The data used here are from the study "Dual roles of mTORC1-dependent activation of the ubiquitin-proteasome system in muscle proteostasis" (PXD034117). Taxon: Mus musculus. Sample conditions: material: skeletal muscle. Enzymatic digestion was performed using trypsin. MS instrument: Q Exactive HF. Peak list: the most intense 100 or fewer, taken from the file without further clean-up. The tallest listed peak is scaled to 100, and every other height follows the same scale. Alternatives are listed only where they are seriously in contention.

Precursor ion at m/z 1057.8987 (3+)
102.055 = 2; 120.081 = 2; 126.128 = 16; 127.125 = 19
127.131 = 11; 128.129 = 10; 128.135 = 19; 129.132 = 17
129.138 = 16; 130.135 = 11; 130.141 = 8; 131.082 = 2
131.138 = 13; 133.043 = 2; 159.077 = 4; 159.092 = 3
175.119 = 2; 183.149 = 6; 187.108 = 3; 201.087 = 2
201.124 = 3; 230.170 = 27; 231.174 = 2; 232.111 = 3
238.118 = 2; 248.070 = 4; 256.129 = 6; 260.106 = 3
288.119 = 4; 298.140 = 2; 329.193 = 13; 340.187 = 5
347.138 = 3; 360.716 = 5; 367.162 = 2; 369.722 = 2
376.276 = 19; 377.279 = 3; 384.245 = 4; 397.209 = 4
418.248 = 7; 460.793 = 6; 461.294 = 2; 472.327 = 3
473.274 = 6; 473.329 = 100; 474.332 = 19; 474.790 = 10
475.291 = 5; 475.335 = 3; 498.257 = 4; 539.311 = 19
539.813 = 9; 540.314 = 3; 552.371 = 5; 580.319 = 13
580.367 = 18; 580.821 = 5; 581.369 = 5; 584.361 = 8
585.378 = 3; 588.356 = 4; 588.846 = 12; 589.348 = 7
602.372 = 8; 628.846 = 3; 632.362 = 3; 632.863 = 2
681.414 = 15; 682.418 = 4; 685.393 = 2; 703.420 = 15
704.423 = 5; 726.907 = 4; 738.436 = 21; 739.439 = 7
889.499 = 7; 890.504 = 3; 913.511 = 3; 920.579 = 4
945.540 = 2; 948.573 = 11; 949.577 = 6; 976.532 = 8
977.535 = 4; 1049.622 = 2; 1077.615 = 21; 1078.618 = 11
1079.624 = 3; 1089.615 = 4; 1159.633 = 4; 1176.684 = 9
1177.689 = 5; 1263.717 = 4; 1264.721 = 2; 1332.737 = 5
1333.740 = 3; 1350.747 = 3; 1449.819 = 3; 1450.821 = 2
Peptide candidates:
1. (tmt)-PGPVTGPIEVSSVSAESC(cam)VLSWTEPK(tmt) (99%)
Precursor mass error: +5.3 ppm
Matched intensity: 77%
Neutral mass: 3170.674 Da
Residues whose order the peaks leave open: P1-G2, P3-V4, P7-I8, S14-V19
Ions assigned: 102.055 immonium E, 126.128 reporter ion, 127.125 reporter ion, 127.131 reporter ion, 128.129 reporter ion, 128.135 reporter ion, 129.132 reporter ion, 129.138 reporter ion, 130.135 reporter ion, 130.141 reporter ion, 131.082 int(TG-CO), 131.138 reporter ion, 133.043 immonium C(cam), 159.077 int(TG), 159.092 immonium W, 187.108 int(VS), 201.087 int(AE), 201.124 int(VT), 230.170 cleaved tag, 231.174 cleaved tag isotope, 232.111 int(C(cam)V-CO), 238.118 int(TGP-H2O), 248.070 int(SC(cam)), 256.129 int(TGP), 260.106 int(C(cam)V), 288.119 int(SAE), 340.187 int(PIE), 347.138 int(SC(cam)V), 376.276 y1+, 377.279 y1+ isotope, 384.245 b2+, 397.209 int(GPIE), 473.329 y2+, 474.332 y2+ isotope, 475.335 y2+ 2nd isotope, 552.371 a4+, 580.367 b4+, 581.369 b4+ isotope, 584.361 y3-H2O+, 602.372 y3+, 681.414 b5+, 682.418 b5+ isotope, 703.420 y4+, 704.423 y4+ isotope, 738.436 b6+, 739.439 b6+ isotope, 889.499 y5+, 890.504 y5+ isotope, 920.579 a8+, 948.573 b8+, 949.577 b8+ isotope, 976.532 y6+, 977.535 y6+ isotope, 1049.622 a9+, 1077.615 b9+, 1078.618 b9+ isotope, 1079.624 b9+ 2nd isotope, 1089.615 y7+, 1176.684 b10+, 1177.689 b10+ isotope, 1263.717 b11+, 1264.721 b11+ isotope, 1332.737 b12-H2O+, 1333.740 b12-H2O+ isotope, 1350.747 b12+, 1449.819 b13+, 1450.821 b13+ isotope